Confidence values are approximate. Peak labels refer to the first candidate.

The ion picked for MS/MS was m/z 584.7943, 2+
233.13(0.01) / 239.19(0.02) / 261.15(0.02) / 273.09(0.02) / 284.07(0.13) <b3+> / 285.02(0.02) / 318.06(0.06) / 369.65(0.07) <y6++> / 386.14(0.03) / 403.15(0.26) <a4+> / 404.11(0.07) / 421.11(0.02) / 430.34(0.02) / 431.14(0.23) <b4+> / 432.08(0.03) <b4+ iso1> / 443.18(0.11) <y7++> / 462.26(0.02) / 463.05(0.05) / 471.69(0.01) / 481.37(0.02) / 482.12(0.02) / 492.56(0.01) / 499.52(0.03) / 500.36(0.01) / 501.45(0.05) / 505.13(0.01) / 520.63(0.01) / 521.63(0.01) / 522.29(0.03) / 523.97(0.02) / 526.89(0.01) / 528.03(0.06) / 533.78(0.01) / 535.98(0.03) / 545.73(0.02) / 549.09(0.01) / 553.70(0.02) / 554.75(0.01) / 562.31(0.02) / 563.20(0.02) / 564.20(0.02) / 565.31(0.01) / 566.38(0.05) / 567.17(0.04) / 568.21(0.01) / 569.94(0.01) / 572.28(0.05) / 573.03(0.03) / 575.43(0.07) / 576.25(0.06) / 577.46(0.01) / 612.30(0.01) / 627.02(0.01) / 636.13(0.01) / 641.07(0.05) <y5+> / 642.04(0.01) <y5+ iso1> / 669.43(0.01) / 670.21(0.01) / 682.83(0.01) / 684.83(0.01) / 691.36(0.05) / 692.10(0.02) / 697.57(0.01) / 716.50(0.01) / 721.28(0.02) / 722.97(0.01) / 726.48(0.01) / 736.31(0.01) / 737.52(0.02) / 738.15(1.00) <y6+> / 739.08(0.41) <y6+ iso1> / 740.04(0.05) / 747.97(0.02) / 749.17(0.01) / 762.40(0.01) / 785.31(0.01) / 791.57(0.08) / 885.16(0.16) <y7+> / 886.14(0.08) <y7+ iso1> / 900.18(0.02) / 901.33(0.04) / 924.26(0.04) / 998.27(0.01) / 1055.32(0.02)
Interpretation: LGLFPGYMDR
Probability correct: 99%
Formula: C54H81N13O14S; Calculated monoisotopic mass: 1167.5747 Da; Cleavages seen: 3 of 9; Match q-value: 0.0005; Neutral mass: 1167.574 Da; Residues whose order the peaks leave open: L1-L3, G6-R10

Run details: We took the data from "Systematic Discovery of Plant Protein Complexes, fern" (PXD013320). Taxonomy: Ceratopteris richardii. Sample conditions: run type: fraction series; material: frond extract; extract: native extract, size exclusion chromatography. Digested with trypsin. The mass spectrometer used for acquisition was Orbitrap Fusion. Fragments were measured at unit resolution, so match them within 0.5 m/z.